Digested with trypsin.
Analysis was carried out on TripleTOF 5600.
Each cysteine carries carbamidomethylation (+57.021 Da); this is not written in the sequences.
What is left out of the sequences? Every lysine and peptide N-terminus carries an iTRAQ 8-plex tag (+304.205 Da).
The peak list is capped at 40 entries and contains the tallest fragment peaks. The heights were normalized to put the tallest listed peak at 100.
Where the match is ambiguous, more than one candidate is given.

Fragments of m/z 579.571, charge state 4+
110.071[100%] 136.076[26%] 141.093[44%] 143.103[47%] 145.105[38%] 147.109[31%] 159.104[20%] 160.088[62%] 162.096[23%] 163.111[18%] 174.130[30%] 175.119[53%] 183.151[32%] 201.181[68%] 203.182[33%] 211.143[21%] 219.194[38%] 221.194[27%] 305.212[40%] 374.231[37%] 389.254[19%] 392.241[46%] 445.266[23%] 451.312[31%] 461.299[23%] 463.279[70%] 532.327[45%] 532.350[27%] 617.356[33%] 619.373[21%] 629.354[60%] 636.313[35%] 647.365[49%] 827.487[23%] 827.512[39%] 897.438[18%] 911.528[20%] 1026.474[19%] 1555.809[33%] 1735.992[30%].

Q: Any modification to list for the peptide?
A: No reportable modification.

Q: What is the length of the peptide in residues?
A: The peptide has 15 residues.

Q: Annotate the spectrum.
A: y1 = 175.119, y3 = 389.254, y5 = 636.313, y7 = 897.438, y8 = 1026.474, y10 = 1555.809, b1 = 392.241, b2 = 463.279, b4 = 647.365, b2-H2O = 445.266, b4-H2O = 629.354, a4 = 619.373, intact tag = 305.212

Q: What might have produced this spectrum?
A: SAPSIPKENFSCLTR, probability 99%

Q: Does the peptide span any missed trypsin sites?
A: The enzyme failed to cut after K7, giving a count of 1.

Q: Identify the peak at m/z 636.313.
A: Assignment for m/z 636.313: y5, i.e. the last 5 residues (SCLTR), charge 1+.

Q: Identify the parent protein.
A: Malate dehydrogenase, cytoplasmic (Mdh1, P14152), residues 143 to 157.

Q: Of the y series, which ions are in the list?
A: y1, y3, y5, y7, y8 and y10.